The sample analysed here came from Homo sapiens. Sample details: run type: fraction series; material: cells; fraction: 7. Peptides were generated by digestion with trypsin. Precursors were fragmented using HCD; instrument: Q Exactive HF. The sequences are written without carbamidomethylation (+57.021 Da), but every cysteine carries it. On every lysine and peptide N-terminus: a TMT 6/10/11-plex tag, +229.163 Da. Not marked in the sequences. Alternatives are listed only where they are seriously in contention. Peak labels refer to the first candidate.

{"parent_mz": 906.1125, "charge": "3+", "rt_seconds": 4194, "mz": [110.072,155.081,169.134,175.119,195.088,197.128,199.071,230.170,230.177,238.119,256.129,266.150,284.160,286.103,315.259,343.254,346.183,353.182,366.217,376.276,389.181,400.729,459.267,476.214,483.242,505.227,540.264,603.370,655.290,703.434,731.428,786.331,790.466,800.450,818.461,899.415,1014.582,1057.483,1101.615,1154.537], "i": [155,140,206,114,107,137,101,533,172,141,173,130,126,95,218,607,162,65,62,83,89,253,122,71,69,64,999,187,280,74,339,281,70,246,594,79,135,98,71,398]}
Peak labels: 110.07 [Imm-H], 155.08 [int. PG], 169.13 [int. PV-CO], 175.12 [y1], 195.09 [int. GH], 197.13 [int. PV], 230.17 [intact tag], 238.12 [int. SAP-H2O], 256.13 [int. SAP], 266.15 [int. SPV-H2O], 284.16 [int. SPV], 315.26 [a1], 343.25 [b1], 346.18 [y4], 389.18 [int. PYQ], 476.21 [int. PYQS], 483.24 [y5], 540.26 [y6], 603.37 [b3], 655.29 [y7], 703.43 [a4], 731.43 [b4], 786.33 [y8], 790.47 [a5], 800.45 [b5-H2O], 818.46 [b5], 899.42 [y9], 1014.58 [b7], 1057.48 [y11], 1101.62 [b8], 1154.54 [y12]
Putative IDs:
#1 IPYQSPVSSSESAPGTIMN(deam)GHGGGR | 0.99
Molecular formula: C112[13C]4H183N32[15N]O40S; Calculated mass: 2715.3125 Da; Precursor error: +1.2 ppm; Share of listed intensity explained: 87%; Cleavages seen: 15 of 24; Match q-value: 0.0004; Source protein: Ubiquitin-associated protein 2 (UBAP2, Q5T6F2); Protein positions: 626-650; Protein's organism: Homo sapiens; Neutral mass: 2715.316 Da